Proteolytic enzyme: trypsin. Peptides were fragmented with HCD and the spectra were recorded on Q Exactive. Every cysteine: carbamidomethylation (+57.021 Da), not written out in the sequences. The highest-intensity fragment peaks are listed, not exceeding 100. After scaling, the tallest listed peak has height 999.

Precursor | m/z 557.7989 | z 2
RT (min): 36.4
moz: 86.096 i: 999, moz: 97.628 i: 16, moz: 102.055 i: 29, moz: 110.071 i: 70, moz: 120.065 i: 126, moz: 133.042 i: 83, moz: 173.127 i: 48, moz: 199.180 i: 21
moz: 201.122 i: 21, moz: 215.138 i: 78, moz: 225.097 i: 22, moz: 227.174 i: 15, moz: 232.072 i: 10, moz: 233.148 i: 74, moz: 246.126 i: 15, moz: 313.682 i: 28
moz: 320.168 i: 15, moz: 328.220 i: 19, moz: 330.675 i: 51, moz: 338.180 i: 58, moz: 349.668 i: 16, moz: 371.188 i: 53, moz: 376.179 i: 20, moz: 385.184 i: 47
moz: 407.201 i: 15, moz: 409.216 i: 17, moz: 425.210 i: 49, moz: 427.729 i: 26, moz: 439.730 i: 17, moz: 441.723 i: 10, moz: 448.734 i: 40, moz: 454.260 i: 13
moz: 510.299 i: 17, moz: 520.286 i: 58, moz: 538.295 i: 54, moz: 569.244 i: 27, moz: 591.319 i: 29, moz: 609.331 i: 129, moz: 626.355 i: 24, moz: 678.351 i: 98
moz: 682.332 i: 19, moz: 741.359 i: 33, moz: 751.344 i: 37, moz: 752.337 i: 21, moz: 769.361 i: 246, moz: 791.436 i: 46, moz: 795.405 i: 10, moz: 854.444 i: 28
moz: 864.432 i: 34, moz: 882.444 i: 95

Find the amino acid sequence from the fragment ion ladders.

For precursor m/z 557.7989 and charge 2+: neutral mass 1113.583 Da.

Take a proton (1.007) as the start and read the b series from the N-terminus:
b2 201.122: +200.115 = perhaps L/I + S, or T + V (order unknown)
b3 338.180: +137.058 = H
b4 425.210: +87.030 = S
b5 538.295: +113.085 = L/I
b6 609.331: +71.036 = A
b7 769.361: +160.030 = C(+57.02)
b8 882.444: +113.083 = L/I
Taking water and the last b ion from MH+ leaves 214.14 = perhaps L/I + T (order unknown)

Sequence with mass gaps: {200.115}HSLACL{214.14}. Each L may be isoleucine.

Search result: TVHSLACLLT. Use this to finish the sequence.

Gap 200.115 -> TV (200.116)
Gap 214.14 -> LT (214.132)
Whole peptide: calculated 1113.585 Da, measured 1113.583.

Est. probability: 0.99
Fragment ions: 86.10: imm L/I, 102.06: y_1-H2O, 110.07: imm H, 120.07: y_1, 133.04: imm C(cam), 173.13: a_2, 199.18: int LL-CO, 201.12: b_2, 215.14: y_2-H2O, 225.10: int HS, 227.17: int LL, 232.07: int AC, 233.15: y_2, 320.17: b_3-H2O, 328.22: y_3-H2O, 338.18: b_3, 376.18: b_7-H2O^2, 385.18: b_7^2, 407.20: b_4-H2O, 409.22: int HSLA, 425.21: b_4, 441.72: b_8^2, 448.73: y_8-H2O^2, 510.30: a_5, 520.29: b_5-H2O, 538.30: b_5, 591.32: b_6-H2O, 609.33: b_6, 751.34: b_7-H2O, 769.36: b_7, 854.44: a_8, 864.43: b_8-H2O, 882.44: b_8